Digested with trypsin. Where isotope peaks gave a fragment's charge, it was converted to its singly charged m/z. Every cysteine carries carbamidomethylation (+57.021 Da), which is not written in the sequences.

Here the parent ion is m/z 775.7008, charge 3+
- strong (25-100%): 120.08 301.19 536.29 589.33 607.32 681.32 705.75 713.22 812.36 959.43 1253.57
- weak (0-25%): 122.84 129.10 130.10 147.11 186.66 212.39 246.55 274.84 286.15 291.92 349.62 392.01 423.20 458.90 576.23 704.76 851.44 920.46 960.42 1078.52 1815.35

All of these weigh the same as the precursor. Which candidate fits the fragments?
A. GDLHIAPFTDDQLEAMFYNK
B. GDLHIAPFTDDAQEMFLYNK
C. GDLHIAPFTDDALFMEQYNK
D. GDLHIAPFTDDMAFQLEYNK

Option: C; peptide: GDLHIAPFTDDALFMEQYNK. Number of matched b and y ions: 6 for A, 7 for B, 10 for C and 6 for D.

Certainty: very strong
Fragment assignments: 120.08 -> imm. F, 129.10 -> y1-H2O, 147.11 -> y1, 286.15 -> b3, 423.20 -> b4, 536.29 -> b5, 576.23 -> internal PFTDD, 607.32 -> b6, 681.32 -> y5, 812.36 -> y6, 851.44 -> b8, 959.43 -> y7, 1253.57 -> b12